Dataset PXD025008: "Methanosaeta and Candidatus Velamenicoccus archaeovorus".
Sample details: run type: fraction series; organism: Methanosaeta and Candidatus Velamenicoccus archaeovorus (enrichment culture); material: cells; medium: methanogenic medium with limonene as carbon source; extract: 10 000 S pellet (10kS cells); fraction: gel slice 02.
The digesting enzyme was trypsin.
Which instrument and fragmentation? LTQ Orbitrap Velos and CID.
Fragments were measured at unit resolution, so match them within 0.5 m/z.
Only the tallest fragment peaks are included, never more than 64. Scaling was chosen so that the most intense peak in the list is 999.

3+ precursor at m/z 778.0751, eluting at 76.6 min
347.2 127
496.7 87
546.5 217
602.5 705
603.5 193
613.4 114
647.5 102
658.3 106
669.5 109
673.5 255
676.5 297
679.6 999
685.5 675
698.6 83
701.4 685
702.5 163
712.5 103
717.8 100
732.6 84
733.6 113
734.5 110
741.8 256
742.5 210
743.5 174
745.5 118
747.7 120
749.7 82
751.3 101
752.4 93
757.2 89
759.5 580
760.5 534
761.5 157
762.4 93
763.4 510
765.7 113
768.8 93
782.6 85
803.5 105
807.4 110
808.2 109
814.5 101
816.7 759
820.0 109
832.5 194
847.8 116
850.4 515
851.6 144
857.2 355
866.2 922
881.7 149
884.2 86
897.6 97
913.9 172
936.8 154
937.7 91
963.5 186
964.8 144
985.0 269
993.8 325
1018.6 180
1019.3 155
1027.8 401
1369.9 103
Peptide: YDPLIVPVMELVLSSDTLDGR (confidence 90%)
PTMs: none; Elemental formula: C104H170N24O34S; Calculated monoisotopic mass: 2331.2032 Da; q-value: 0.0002; Precursor neutral mass: 2331.203 Da; Order not fixed by the main ion series: Y1-D2, P3-I5, P7-V8, M9-V12, D16-L18, D19-R21
Peaks accounted for:
- y3, 347.2
- b5, 602.5
- b5 iso1, 603.5
- y6-18, 658.3
- y6, 676.5
- b12^2, 685.5
- b6, 701.4
- b6 iso1, 702.5
- y7, 763.4
- y15^2, 816.7
- b15-18^2, 820.0
- y8, 850.4
- y8 iso1, 851.6
- y16-18^2, 857.2
- y16^2, 866.2
- b8, 897.6
- y9, 963.5
- b18^2, 993.8
- y19^2, 1027.8
- b12, 1369.9